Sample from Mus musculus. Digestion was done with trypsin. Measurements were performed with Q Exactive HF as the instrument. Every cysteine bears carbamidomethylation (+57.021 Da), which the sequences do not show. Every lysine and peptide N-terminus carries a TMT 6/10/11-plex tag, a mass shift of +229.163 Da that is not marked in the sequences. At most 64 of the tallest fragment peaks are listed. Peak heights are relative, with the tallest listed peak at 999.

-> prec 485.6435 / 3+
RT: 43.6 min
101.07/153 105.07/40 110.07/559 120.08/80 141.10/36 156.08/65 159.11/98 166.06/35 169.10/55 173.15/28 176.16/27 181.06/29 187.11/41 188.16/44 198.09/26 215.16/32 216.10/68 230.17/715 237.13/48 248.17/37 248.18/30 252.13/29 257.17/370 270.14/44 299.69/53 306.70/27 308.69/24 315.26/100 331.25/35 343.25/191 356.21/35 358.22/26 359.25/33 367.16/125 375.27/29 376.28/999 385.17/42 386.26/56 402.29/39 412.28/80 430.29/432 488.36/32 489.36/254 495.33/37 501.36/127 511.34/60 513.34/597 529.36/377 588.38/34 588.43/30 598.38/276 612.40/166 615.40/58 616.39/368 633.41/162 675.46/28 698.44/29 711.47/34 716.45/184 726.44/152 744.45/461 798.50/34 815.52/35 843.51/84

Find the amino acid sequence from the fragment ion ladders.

Charge 3+ and m/z 485.6435 put the neutral mass of the precursor at 1453.909 Da.

y ions in order from the C-terminus, measured from water plus a proton (19.018):
y1 376.28: +357.26 = K(+229.16)
y2 513.34: +137.06 = H
y3 612.40: +99.06 = V
y4 711.47: +99.07 = V
Subtract the last y ion from the whole peptide (MH+): 743.45 = a stretch that the mass alone does not identify

b series read N-terminus first; origin at a proton (1.007):
b1 343.25: +342.24 = L/I with the terminal +229.16
b2 430.29: +87.04 = S
b3 529.36: +99.07 = V
b4 616.39: +87.03 = S
b5 744.45: +128.06 = Q
b6 843.51: +99.06 = V
Mass difference, last b ion to MH+ minus H2O: 593.40 = a stretch that the mass alone does not identify

matched_peptide = LSVSQVVHK; calculated_mass = 1453.902 Da. The mass differences alone cannot distinguish L from I.

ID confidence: 99%
Ions assigned: y1 at 376.28, y2 at 513.34, y2²⁺ at 257.17, y3 at 612.40, y3²⁺ at 306.70, y4 at 711.47, b1 at 343.25, b2 at 430.29, b3 at 529.36, b4 at 616.39, b5 at 744.45, b6 at 843.51, y1-NH3 at 359.25, y2-H2O at 495.33, b2-H2O at 412.28, b3-H2O at 511.34, b4-H2O at 598.38, b5-H2O at 726.44, a1 at 315.26, a2 at 402.29, a3 at 501.36, a5 at 716.45, a6 at 815.52, internal SV-CO at 159.11, internal SV-H2O at 169.10, internal SV at 187.11, internal SQ-H2O at 198.09, internal SQ at 216.10, internal VH at 237.13, Q immonium at 101.07, H immonium at 110.07, cleaved tag at 230.17